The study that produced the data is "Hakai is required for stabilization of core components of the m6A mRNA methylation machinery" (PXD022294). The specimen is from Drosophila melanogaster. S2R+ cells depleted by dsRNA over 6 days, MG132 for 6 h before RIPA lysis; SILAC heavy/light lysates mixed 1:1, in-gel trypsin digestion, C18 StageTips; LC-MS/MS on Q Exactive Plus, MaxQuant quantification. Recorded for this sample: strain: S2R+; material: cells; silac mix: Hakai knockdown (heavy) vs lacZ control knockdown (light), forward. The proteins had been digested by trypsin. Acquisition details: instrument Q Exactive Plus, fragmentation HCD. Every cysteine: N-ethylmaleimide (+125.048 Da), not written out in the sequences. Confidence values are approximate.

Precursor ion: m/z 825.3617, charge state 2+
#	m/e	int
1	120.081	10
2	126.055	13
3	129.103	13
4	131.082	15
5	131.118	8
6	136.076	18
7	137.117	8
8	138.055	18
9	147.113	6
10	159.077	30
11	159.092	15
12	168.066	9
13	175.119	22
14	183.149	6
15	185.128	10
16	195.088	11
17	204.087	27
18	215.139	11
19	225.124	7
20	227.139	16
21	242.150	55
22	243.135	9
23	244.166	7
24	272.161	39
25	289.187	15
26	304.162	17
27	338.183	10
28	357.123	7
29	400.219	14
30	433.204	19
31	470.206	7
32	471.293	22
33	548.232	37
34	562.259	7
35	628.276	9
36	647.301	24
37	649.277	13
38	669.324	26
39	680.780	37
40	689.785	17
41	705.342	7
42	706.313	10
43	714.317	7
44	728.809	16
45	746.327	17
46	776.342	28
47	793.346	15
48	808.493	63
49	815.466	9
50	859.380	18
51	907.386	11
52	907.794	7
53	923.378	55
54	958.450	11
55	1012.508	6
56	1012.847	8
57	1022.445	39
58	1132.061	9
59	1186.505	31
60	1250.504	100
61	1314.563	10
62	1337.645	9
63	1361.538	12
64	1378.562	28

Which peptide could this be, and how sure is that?
1. SALQCVM[Oxidation]EVDEER (99%)

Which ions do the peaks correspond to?
y1 = 175.119, y2 = 304.162, y3 = 433.204, y4 = 548.232, y5 = 647.301, y6 = 776.342, y7 = 923.378, y8 = 1022.445, y9 = 1250.504, y10 = 1378.562, y10^2 = 689.785, y11^2 = 746.327, b2 = 159.077, b3 = 272.161, b4 = 400.219, b5 = 628.276, y7-64 = 859.380, y8-64 = 958.450, y9-64 = 1186.505, y10-64 = 1314.563, y10-17 = 1361.538, y10-18^2 = 680.780, a2 = 131.082, a3 = 244.166, AL internal = 185.128, LQ internal = 242.150, QC internal = 357.123, LQC internal = 470.206

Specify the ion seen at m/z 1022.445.
The ion observed at m/z 1022.445 is y8. It represents the last 8 residues (VMEVDEER), charge 1+.

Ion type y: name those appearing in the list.
y1, y2, y3, y4, y5, y6, y7, y8, y9, y10 and y11.

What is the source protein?
ATP-binding cassette sub-family F member 2 (Dmel\CG9281, Q9VXR5), residues 145 to 157.